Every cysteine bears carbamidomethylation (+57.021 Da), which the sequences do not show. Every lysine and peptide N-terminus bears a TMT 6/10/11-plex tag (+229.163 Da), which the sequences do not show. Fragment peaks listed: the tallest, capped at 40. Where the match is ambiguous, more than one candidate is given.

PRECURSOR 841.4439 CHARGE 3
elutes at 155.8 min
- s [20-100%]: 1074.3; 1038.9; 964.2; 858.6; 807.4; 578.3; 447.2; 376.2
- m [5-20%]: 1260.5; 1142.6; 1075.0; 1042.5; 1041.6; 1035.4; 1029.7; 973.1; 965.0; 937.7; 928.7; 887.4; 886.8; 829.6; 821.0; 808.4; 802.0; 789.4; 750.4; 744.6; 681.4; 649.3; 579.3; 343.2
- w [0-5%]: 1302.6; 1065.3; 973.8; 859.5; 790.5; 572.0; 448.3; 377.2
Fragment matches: 343.2 (b_1), 376.2 (y_1), 377.2 (y_1 13C), 447.2 (y_2), 448.3 (y_2 13C), 578.3 (y_3), 579.3 (y_3 13C), 649.3 (y_4), 681.4 (b_5), 744.6 (b_13^2), 750.4 (y_5), 802.0 (b_14^2), 807.4 (y_6), 808.4 (y_6 13C), 858.6 (b_15^2), 887.4 (b_16^2), 937.7 (b_17^2), 964.2 (b_18-H2O^2), 973.1 (b_18^2), 1038.9 (b_19^2), 1041.6 (b_8), 1042.5 (b_8 13C), 1074.3 (b_20^2), 1142.6 (b_9), 1302.6 (b_10)
ID: LPGAICSLTCGGADIGTAMAK
Certainty: 99%
Monoisotopic mass: 2521.3108 Da | Bond coverage: 13 of 20 | Measured neutral mass: 2521.310 Da | Order not shown by the fragments: P2-I5, C6-L8, G11-A13

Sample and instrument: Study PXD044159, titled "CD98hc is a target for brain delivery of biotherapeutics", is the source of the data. Taxon: Homo sapiens. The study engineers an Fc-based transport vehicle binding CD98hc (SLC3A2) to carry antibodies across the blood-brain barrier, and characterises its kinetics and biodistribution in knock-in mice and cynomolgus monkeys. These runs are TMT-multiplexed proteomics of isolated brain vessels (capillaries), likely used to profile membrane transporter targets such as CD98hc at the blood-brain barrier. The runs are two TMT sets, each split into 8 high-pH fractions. Digestion enzyme: trypsin. Spectra were recorded on Orbitrap Fusion using CID fragmentation. Low-resolution MS/MS; allow 0.5 m/z on fragment masses.